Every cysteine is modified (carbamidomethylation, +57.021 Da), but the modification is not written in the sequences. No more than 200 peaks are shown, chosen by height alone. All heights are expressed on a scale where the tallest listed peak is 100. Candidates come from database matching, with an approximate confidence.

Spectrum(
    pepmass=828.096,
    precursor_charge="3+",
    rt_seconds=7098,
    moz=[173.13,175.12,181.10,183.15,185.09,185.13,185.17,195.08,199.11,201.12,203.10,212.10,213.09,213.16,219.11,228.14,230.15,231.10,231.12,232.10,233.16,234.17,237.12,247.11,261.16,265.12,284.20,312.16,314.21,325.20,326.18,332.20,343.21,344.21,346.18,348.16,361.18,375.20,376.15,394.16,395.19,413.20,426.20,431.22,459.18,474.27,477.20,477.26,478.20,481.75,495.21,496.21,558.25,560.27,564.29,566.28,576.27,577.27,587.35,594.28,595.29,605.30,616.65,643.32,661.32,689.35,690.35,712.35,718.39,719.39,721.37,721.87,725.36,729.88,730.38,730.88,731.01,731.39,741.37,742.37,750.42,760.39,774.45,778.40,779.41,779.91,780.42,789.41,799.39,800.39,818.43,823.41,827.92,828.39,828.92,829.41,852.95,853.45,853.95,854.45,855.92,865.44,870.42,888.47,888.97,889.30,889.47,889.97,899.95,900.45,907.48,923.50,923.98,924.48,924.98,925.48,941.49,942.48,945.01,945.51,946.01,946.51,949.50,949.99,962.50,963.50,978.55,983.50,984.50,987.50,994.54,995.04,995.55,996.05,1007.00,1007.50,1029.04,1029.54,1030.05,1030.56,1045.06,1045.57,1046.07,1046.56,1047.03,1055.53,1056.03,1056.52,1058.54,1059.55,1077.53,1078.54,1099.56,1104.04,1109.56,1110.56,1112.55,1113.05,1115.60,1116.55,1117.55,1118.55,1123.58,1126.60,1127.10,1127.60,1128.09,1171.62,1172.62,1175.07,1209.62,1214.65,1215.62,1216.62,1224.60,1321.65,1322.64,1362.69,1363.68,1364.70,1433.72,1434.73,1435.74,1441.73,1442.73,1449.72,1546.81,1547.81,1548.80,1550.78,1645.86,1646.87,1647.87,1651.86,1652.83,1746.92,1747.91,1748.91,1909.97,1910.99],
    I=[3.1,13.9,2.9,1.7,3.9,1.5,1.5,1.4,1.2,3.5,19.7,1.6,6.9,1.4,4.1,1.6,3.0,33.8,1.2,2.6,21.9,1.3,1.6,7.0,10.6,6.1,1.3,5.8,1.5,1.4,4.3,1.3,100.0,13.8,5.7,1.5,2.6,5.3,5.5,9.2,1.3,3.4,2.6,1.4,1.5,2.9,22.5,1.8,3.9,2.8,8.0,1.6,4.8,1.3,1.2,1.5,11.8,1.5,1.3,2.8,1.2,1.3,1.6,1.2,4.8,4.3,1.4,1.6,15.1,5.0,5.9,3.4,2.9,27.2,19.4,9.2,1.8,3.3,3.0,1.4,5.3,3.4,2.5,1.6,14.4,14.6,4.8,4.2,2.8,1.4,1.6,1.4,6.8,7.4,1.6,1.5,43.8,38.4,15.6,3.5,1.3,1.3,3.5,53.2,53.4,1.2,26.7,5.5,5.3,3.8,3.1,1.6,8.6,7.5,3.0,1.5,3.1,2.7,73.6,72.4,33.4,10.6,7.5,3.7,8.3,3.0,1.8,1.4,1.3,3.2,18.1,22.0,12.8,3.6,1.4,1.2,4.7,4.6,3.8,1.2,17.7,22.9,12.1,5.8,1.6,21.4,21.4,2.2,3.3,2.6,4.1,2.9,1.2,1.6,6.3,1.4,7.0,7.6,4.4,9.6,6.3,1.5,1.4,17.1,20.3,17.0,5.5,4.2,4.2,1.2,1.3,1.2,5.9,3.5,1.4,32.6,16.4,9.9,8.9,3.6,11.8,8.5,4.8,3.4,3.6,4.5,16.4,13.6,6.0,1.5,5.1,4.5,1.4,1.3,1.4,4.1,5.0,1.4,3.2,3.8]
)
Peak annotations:
y(1): 175.12
y(3): 343.21
y(5): 605.30
y(6): 718.39
y(9): 1077.53
y(13)^2: 729.88
y(14)^2: 779.41
y(15)^2: 852.95
y(16)^2: 888.47
y(17)^2: 945.01
y(18)^2: 994.54
y(19)^2: 1045.06
y(20)^2: 1126.60
b(2): 231.10
b(3): 394.16
b(4): 495.21
b(5): 594.28
b(7): 778.40
y(3)-H2O: 325.20
y(3)-NH3: 326.18
y(13)-NH3: 1441.73
y(13)-NH3^2: 721.37
b(2)-H2O: 213.09
b(3)-H2O: 376.15
b(4)-H2O: 477.20
b(5)-H2O: 576.27
b(6)-H2O: 689.35
b(7)-H2O: 760.39
a(2): 203.10
a(5): 566.28
internal-TV-CO: 173.13
internal-LA: 185.13
internal-VL-CO: 185.17
internal-TV: 201.12
internal-VL: 213.16
internal-AF: 219.11
internal-YT-CO: 237.12
internal-YT-H2O: 247.11
internal-YT: 265.12
internal-VLA: 284.20
internal-TVL: 314.21
internal-LAF: 332.20
b(2) 13C: 232.10
y(3) 13C: 344.21
b(4)-H2O 13C: 478.20
b(4) 13C: 496.21
b(5)-H2O 13C: 577.27
y(6) 13C: 719.39
y(13)-NH3^2 13C: 721.87
y(13)^2 13C: 730.38
y(13)^2 13C2: 730.88
y(14)^2 13C: 779.91
y(14)^2 13C2: 780.42
y(15)^2 13C: 853.45
y(15)^2 13C2: 853.95
y(15)^2 13C3: 854.45
y(16)^2 13C: 888.97
y(16)^2 13C2: 889.47
y(16)^2 13C3: 889.97
y(17)^2 13C: 945.51
y(17)^2 13C2: 946.01
y(17)^2 13C3: 946.51
y(18)^2 13C: 995.04
y(18)^2 13C2: 995.55
y(18)^2 13C3: 996.05
y(19)^2 13C: 1045.57
y(19)^2 13C2: 1046.07
y(9) 13C: 1078.54
y(20)^2 13C: 1127.10
y(20)^2 13C2: 1127.60
y(13)-NH3 13C: 1442.73
Putative IDs: {"TEYTVLAFVPGARPFDLFDPAR": 0.99}
Molecular formula: C117H172N28O32; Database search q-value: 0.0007; Precursor neutral mass: 2481.266 Da; Order not fixed by the main ion series: T1-E2, P10-R13, P14-D16, F18-D19, P20-A21
Probably co-isolated: FLNPDVFTTKPDFPDYLLADR, 3+, precursor 828.75. Ions: b(2) 261.16, y(3) 361.18, b(3) 375.20, y(4) 474.27, y(5) 587.35, y(6) 750.42, y(7) 865.44, y(8) 962.50, y(9) 1109.56, y(10) 1224.60, y(11) 1321.65, y(13) 1550.78

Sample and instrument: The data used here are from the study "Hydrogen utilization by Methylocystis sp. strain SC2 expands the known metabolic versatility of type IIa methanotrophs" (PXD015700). The biological source of the sample is Methylocystis hydrogenophila. Cell pellets lysed by sonication in 2% sodium deoxycholate with TCEP at 95 °C, alkylated with iodoacetamide, digested with LysC and trypsin, SDC removed with TFA, C18 desalted; label-free LC-MS/MS on Q Exactive. Sample details: strain: SC2; material: cells. Protein digestion was performed with trypsin. Source instrument: Q Exactive.